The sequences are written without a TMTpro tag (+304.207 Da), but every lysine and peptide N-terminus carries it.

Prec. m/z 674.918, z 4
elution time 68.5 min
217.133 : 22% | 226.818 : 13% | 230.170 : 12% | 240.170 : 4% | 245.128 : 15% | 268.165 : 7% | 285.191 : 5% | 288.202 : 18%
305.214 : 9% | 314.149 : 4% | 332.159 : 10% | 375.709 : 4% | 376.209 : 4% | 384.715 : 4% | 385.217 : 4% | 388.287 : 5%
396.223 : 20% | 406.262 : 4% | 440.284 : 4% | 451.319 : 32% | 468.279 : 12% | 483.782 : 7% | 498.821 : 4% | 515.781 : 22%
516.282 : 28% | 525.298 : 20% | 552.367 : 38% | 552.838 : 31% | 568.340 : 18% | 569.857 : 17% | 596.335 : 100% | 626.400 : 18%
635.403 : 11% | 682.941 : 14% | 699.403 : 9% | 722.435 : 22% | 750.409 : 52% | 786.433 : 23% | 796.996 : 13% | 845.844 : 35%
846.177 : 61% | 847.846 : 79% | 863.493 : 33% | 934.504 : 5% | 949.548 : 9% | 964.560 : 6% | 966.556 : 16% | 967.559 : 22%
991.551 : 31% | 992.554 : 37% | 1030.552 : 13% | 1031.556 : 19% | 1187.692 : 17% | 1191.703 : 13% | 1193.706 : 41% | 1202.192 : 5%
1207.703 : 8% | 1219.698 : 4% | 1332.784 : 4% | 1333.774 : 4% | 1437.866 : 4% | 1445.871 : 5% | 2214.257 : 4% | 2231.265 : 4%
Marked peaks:
288.20,y2
305.21,tag ion
406.26,b1
498.82,b4++
552.84,y7++
569.86,b6++
626.40,b7++
682.94,b8++
797.00,b10++
1219.70,y8
1332.78,y9
1445.87,y10
Putative IDs: {"TGKTAAILLDTKGPEIR": "90%"}
PTMs: only the fixed ones; Chemical formula: C102[13C]21H213N25[15N]6O34; Theoretical neutral mass: 2695.6418 Da; Bond coverage: 8 of 16; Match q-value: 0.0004; Residues whose order the peaks leave open: G2-T4, T11-E15, I16-R17
Apparently also in the isolation window: YGAPGLQPFSM[Oxidation]TK/3 at m/z 674.37, with y1 451.32, b2 525.30, y2 552.37, b3 596.34, y3 699.40, b5 750.41, y4 786.43, b6 863.49, b7 991.55, y6 1030.55

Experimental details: Proteins were proteolysed with trypsin. Data acquired on Orbitrap Fusion Lumos.